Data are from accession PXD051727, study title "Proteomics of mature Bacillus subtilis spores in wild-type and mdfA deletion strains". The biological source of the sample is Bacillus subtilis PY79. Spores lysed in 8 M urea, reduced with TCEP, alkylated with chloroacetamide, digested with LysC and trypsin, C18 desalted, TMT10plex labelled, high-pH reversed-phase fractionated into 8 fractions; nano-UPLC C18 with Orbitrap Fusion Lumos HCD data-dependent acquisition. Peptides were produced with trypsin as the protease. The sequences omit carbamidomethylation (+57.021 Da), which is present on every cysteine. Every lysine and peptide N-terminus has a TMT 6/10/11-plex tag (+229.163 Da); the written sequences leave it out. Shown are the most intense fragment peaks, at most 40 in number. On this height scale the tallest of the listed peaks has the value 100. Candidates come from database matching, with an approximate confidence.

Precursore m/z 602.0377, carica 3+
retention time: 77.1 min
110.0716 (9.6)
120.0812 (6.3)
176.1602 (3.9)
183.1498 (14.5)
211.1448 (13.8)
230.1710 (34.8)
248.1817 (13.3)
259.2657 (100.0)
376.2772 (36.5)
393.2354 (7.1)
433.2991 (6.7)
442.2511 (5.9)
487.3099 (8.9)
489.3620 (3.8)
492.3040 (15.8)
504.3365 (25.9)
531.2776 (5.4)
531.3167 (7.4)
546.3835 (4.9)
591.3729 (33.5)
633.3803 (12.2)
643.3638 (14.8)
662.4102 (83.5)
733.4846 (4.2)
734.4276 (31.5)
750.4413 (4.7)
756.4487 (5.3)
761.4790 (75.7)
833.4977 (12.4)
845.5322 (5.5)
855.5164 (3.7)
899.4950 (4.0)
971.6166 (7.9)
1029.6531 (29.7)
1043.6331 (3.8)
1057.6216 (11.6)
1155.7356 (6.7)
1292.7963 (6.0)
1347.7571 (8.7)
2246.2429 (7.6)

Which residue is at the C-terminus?
Lysine (K).

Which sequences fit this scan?
YVVAVPLVTEQK - high, 99%

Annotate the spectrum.
376.2772 y1, 504.3365 y2, 633.3803 y3, 734.4276 y4, 833.4977 y5, 1043.6331 y7, 393.2354 b1, 492.3040 b2, 591.3729 b3, 662.4102 b4, 761.4790 b5, 971.6166 b7, 487.3099 y2-NH3, 733.4846 a5, 183.1498 internal-PL-CO, 211.1448 internal-PL, 230.1710 tag ion

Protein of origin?
Inosose isomerase (iolI, P42419), residues 100 to 111.

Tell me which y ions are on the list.
y1, y2, y3, y4, y5 and y7.

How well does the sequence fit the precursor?
Computed m/z 602.0377, giving +0.1 ppm error.

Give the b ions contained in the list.
b1, b2, b3, b4, b5 and b7.